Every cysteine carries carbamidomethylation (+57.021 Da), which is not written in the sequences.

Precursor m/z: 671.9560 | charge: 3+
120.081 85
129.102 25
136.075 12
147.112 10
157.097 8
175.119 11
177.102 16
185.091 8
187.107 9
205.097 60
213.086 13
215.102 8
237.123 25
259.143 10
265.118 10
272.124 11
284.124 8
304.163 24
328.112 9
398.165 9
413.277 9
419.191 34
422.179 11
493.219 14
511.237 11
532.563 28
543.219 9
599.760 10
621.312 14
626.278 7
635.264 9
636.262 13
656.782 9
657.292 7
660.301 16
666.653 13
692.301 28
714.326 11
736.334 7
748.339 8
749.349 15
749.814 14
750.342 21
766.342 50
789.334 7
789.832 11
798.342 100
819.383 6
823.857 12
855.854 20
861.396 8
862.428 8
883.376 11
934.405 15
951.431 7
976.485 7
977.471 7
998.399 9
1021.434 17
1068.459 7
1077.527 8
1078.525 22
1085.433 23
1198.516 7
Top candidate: FGVDPDANLSDM(+15.99)DKACSR - good
Mods: oxidation on M12 | Monoisotopic mass: 2012.8568 Da | Mass error: -5.3 ppm | Bond coverage: 15 of 17 | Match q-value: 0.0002 | Residues whose order the peaks leave open: F1-G2, C16-S17
Fragment assignments: y14^2 at 798.342 | F immonium at 120.081 | b2 at 205.097 | y14-CH4SO^2 at 766.342 | b4 at 419.191 | y12^2 at 692.301 | int(GV-CO) at 129.102 | b3 at 304.163 | y9 at 1085.433 | y15^2 at 855.854 | y9-CH4SO at 1021.434 | a2 at 177.102 | y12-CH4SO^2 at 660.301 | y8-CH4SO at 934.405 | y13^2 at 749.814 | y5 at 621.312 | y4 at 493.219 | int(DP) at 213.086 | y15-CH4SO^2 at 823.857 | y14-NH3^2 at 789.832 | y3 at 422.179 | int(GVD) at 272.124 | y7 at 883.376 | y1 at 175.119 | y10^2 at 599.760 | y9^2 at 543.219 | y11^2 at 656.782 | int(PDAN) at 398.165 | int(DPD) at 328.112 | y8 at 998.399 | int(VD-CO) at 187.107 | int(DP-CO) at 185.091 | int(VD) at 215.102 | int(GV) at 157.097 | int(PDA) at 284.124 | y10 at 1198.516 | y14-H2O^2 at 789.334 | y6 at 736.334

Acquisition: The peptides result from digestion with trypsin. The data were collected using HCD fragmentation.